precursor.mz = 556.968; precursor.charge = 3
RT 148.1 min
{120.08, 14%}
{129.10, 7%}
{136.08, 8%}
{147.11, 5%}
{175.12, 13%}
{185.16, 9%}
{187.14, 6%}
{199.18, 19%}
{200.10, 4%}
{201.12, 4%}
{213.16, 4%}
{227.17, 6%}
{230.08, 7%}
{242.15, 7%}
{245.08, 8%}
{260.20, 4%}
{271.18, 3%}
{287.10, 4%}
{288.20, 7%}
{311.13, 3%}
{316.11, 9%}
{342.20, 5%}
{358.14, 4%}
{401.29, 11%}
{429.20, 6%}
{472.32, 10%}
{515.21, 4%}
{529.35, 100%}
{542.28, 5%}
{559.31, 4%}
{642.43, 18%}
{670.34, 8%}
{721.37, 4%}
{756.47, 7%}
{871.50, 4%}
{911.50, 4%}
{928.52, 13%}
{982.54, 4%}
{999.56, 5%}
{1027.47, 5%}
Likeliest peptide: LLDEAQAGDNIGALLR (prob. 0.99)
Elemental formula: C71H121N21O25 | Theoretical neutral mass: 1667.8842 Da | Observed mass: 1667.882 Da
Peak assignments:
175.12  y1
199.18  a2
200.10  int(AQ)
227.17  b2
230.08  int(DN)
242.15  int(IGA)
245.08  int(DE)
271.18  y2-17
287.10  int(GDN)
288.20  y2
316.11  int(DEA)
342.20  b3
358.14  int(AGDN)
401.29  y3
429.20  int(LDEA)
472.32  y4
529.35  y5
542.28  b5
642.43  y6
670.34  b6
756.47  y7
871.50  y8
911.50  y9-17
928.52  y9
982.54  y10-17
999.56  y10
1027.47  b10

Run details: Protein cleavage by trypsin. Precursors were fragmented using HCD; instrument: Orbitrap Fusion.